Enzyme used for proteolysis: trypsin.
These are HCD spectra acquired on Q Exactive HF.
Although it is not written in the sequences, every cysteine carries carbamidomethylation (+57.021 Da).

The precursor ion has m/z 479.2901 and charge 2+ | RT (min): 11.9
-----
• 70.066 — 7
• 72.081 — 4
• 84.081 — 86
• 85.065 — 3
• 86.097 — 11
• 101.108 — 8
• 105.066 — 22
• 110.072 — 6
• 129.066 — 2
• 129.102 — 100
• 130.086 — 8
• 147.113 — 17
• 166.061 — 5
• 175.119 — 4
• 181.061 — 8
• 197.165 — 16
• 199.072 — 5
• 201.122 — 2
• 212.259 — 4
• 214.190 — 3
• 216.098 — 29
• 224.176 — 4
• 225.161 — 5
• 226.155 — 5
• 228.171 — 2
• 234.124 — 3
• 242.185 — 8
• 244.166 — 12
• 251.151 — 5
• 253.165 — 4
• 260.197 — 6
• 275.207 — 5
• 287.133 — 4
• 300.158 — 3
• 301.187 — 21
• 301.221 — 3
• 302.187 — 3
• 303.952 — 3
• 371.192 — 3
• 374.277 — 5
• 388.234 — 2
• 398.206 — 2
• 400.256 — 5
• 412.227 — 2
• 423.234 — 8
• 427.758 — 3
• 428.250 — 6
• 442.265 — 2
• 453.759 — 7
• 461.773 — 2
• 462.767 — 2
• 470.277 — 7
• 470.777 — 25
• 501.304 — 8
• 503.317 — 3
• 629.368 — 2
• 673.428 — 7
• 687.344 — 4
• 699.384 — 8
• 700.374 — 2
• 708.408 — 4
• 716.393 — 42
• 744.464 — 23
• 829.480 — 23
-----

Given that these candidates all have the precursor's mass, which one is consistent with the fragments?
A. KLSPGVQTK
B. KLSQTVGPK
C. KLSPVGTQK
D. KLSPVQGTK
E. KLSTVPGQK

Which one? B, KLSQTVGPK. For the b and y ions, the match counts are 5 for A, 9 for B, 5 for C, 5 for D and 5 for E.

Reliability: very strong
Fragment annotation: 147.113 y1, 244.166 y2, 301.187 y3, 400.256 y4, 501.304 y5, 629.368 y6, 716.393 y7, 829.480 y8, 242.185 b2, 129.102 y1-H2O, 130.086 y1-NH3, 226.155 y2-H2O, 224.176 b2-H2O, 225.161 b2-NH3, 101.108 a1, 214.190 a2, 301.221 a3, 470.777 parent-NH3^2, 70.066 imm P, 72.081 imm V, 84.081 imm K-NH3, 86.097 imm L/I